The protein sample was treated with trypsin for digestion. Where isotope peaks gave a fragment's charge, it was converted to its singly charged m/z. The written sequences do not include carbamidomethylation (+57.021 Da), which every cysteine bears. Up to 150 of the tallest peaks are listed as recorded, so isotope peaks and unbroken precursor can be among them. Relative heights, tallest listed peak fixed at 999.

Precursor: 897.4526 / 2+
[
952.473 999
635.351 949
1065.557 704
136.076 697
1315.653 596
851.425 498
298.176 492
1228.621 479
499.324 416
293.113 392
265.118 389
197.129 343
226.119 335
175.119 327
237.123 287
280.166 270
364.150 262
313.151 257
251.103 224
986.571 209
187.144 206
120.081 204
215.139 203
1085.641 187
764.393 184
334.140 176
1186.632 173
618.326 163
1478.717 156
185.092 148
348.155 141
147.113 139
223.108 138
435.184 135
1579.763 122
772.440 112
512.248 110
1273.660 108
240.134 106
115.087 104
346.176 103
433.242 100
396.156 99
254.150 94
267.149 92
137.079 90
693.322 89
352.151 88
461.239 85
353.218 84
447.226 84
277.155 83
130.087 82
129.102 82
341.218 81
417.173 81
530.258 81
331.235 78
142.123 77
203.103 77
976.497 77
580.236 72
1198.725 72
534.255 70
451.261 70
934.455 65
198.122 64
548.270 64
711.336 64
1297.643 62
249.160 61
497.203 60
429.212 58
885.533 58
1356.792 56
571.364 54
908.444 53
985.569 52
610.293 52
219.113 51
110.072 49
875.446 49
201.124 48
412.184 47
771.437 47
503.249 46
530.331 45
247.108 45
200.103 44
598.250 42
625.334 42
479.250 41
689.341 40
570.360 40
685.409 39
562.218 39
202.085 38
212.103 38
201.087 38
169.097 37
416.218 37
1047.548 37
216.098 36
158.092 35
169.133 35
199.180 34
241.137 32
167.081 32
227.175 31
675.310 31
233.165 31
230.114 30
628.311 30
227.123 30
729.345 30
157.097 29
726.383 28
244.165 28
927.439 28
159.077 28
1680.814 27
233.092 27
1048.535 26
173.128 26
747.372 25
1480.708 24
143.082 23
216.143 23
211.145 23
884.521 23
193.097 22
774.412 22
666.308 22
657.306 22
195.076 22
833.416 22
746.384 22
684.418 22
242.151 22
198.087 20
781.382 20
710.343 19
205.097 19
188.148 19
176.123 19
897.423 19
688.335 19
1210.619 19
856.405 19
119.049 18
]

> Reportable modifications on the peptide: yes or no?
Negative.

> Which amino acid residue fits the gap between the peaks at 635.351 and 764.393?
A gap of 129.042 fits glutamate (E), residue mass 129.043.

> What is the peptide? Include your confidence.
ITTYSYLTSEPSYLR - 99%

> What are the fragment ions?
m/z 952.473: y8
m/z 635.351: y5
m/z 1065.557: y9
m/z 136.076: Y immonium
m/z 1315.653: y11
m/z 851.425: y7
m/z 298.176: b3-18
m/z 1228.621: y10
m/z 265.118: int TY
m/z 197.129: b2-18
m/z 175.119: y1
m/z 237.123: int TY-28
m/z 251.103: int YS
m/z 187.144: a2
m/z 215.139: b2
m/z 764.393: y6
m/z 334.140: int TYS-18
m/z 618.326: y5-17
m/z 1478.717: y12
m/z 185.092: int PS
m/z 348.155: int PSY
m/z 223.108: int YS-28
m/z 1579.763: y13
m/z 137.079: Y immonium iso1
m/z 352.151: int TYS
m/z 461.239: b4-18
m/z 277.155: int YL
m/z 203.103: int TT
m/z 934.455: y8-18
m/z 548.270: b5-18
m/z 711.336: b6-18
m/z 1297.643: y11-18
m/z 249.160: int YL-28
m/z 247.108: int TY-18
m/z 479.250: b4
m/z 1047.548: y9-18
m/z 158.092: y1-17
m/z 167.081: int PS-18
m/z 729.345: b6
m/z 157.097: int PS-28
m/z 1680.814: y14
m/z 233.092: int YS-18
m/z 1048.535: y9-17
m/z 747.372: y6-17
m/z 216.143: b2 iso1
m/z 833.416: y7-18
m/z 746.384: y6-18
m/z 781.382: y13-18^2
m/z 188.148: a2 iso1
m/z 176.123: y1 iso1
m/z 1210.619: y10-18

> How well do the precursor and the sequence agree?
Compared with the calculated m/z (897.4514), the error amounts to +1.3 ppm.

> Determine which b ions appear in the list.
b2, b4 and b6.